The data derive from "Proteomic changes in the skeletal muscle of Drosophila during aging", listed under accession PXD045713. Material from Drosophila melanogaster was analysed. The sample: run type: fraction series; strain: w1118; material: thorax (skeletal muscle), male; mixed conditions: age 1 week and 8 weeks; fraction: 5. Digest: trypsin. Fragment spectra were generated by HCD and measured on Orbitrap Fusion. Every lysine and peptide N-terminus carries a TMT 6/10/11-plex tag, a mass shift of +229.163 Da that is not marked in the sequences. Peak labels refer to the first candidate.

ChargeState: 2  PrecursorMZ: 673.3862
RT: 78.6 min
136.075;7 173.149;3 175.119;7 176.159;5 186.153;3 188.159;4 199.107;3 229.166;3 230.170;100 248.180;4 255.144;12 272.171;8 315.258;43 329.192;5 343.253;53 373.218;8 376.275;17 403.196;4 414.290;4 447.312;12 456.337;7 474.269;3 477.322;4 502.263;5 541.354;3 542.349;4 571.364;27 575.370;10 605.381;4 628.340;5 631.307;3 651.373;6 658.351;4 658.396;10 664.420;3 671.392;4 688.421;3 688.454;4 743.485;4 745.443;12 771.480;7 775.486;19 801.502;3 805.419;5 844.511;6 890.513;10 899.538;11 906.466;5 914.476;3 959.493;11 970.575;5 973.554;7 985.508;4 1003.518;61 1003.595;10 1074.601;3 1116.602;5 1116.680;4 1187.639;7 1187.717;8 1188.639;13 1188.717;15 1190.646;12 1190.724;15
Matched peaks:
230.170 intact tag
1003.518 y(9)
343.253 b(1)
315.258 a(1)
255.144 y(2)-NH3
745.443 b(5)
373.218 y(3)
272.171 y(2)
175.119 y(1)
973.554 b(7)
844.511 b(6)
805.419 y(7)
502.263 y(4)
906.466 y(8)
658.351 y(6)
985.508 y(9)-H2O
403.196 internal PTFG
541.354 b(3)
631.307 internal PTFGVE
688.421 b(4)
1074.601 b(8)
First choice: LPTFGVETPR - 99%
PTMs: only the fixed ones
Molecular formula: C59[13C]4H101N14[15N]O17
Intensity explained: 53%
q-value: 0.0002
Measured neutral mass: 1344.758 Da
Residues the ladder does not order: none